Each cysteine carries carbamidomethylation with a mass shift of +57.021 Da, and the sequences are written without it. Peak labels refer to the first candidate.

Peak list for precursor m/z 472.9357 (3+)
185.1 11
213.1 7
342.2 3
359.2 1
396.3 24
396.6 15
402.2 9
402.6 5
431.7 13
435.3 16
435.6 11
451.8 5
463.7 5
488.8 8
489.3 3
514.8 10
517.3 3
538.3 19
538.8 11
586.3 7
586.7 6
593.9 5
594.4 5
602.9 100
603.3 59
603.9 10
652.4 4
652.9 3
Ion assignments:
* 488.8 = y8^2
* 538.3 = y9^2 +V
* 602.9 = y10^2 +E
* 402.2 = y10^3
* 652.4 = y11^2 +V
* 435.3 = y11^3
* 213.1 = b2 +LV
* 342.2 = b3 +E
* 593.9 = y10-H2O^2
* 185.1 = a2
Best hit: LVEVKPGERFSR
Match confidence: probable, 90%
PTMs: none | Theoretical neutral mass: 1415.7885 Da | Error: -2.3 ppm | Bond coverage: 4 of 11 | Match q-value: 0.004 | Order not shown by the fragments: K5-R12

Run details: In terms of species, the sample is from Acidithiobacillus caldus. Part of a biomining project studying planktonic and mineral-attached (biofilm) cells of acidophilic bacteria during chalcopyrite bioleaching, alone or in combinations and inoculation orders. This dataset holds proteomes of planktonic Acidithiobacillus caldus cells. Recorded for this sample: material: planktonic cells. Protease used: trypsin. These spectra were measured on LTQ Orbitrap Elite. Expect fragment mass errors of up to 0.5 m/z.